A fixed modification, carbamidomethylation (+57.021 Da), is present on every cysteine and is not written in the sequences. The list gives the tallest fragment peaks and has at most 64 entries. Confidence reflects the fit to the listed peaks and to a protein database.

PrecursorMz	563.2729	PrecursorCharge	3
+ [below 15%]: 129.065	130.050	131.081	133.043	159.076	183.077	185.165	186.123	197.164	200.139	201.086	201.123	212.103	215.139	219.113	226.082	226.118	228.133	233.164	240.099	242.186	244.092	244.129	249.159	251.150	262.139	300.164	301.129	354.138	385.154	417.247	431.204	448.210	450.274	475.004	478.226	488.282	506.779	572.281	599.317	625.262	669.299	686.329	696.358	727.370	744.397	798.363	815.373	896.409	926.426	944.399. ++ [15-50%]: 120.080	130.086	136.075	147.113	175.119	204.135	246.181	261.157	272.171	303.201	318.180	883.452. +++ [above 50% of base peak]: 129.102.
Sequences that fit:
1. GTYHLNEEQQNINK - 99%
Modifications: none
Formula: C71H110N22O26
Calculated monoisotopic mass: 1686.7962 Da
Error: +0.4 ppm
Matched intensity: 44%
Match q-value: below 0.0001
Protein match: Phosphatidylinositol-3-phosphatase SAC1 (TRIADDRAFT_24656, B3RV87)
Residues: 57-70
Order not fixed by the main ion series: G1-T2, Y3-L5, N11-I12
What each peak is:
129.10  y(1)-H2O
130.09  y(1)-NH3
131.08  y(2)++
136.08  immonium Y
147.11  y(1)
159.08  b(2)
244.13  y(2)-NH3
261.16  y(2)
300.16  y(5)-NH3++
488.28  y(4)
572.28  b(5)
599.32  y(5)-NH3
669.30  b(6)-NH3
686.33  b(6)
727.37  y(6)-NH3
744.40  y(6)
815.37  b(7)
944.40  b(8)

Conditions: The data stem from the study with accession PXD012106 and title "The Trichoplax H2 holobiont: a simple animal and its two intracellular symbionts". Organism(s): Trichoplax sp. H2. Experimental condition: material: whole animals. Proteolysis: trypsin. Precursors were fragmented using HCD; instrument: Q Exactive.